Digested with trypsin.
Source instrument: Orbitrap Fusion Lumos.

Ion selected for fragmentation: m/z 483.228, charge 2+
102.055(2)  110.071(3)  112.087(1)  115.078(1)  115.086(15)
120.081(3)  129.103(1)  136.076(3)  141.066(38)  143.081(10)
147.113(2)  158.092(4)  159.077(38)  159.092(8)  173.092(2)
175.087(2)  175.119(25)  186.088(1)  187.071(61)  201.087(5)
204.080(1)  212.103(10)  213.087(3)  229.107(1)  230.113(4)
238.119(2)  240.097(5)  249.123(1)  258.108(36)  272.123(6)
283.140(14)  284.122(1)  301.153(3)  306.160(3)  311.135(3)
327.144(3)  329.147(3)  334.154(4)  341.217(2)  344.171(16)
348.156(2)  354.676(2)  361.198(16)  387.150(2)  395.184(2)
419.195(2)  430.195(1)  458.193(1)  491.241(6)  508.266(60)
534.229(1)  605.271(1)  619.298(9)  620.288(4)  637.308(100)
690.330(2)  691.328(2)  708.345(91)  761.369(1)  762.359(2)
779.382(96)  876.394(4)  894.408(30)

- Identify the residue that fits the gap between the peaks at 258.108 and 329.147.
  Gap: 71.039 | Match: alanine (A) | Residue mass: 71.037

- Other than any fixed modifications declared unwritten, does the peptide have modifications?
  No, none.

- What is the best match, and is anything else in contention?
  1. ADAAEFWR, probability 0.99

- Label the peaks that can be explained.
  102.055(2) [immonium E]  110.071(3) [unknown]  112.087(1) [immonium R-NH3]  115.078(1) [unknown]  115.086(15) [int(AA-CO)]
120.081(3) [immonium F]  129.103(1) [unknown]  136.076(3) [unknown]  141.066(38) [unknown]  143.081(10) [int(AA)]
147.113(2) [unknown]  158.092(4) [y1-NH3]  159.077(38) [a2]  159.092(8) [immonium W]  173.092(2) [int(AE-CO)]
175.087(2) [unknown]  175.119(25) [y1]  186.088(1) [unknown]  187.071(61) [b2]  201.087(5) [int(AE)]
204.080(1) [unknown]  212.103(10) [unknown]  213.087(3) [unknown]  229.107(1) [unknown]  230.113(4) [a3]
238.119(2) [unknown]  240.097(5) [b3-H2O]  249.123(1) [unknown]  258.108(36) [b3]  272.123(6) [int(AAE)]
283.140(14) [unknown]  284.122(1) [unknown]  301.153(3) [a4]  306.160(3) [int(FW-CO)]  311.135(3) [b4-H2O]
327.144(3) [unknown]  329.147(3) [b4]  334.154(4) [int(FW)]  341.217(2) [unknown]  344.171(16) [y2-NH3]
348.156(2) [int(AEF)]  354.676(2) [y5 2+]  361.198(16) [y2]  387.150(2) [int(DAAE)]  395.184(2) [unknown]
419.195(2) [int(AAEF)]  430.195(1) [unknown]  458.193(1) [unknown]  491.241(6) [y3-NH3]  508.266(60) [y3]
534.229(1) [unknown]  605.271(1) [unknown]  619.298(9) [y4-H2O]  620.288(4) [y4-NH3]  637.308(100) [y4]
690.330(2) [y5-H2O]  691.328(2) [unknown]  708.345(91) [y5]  761.369(1) [y6-H2O]  762.359(2) [y6-NH3]
779.382(96) [y6]  876.394(4) [y7-H2O]  894.408(30) [y7]

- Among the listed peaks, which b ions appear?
  b2, b3 and b4.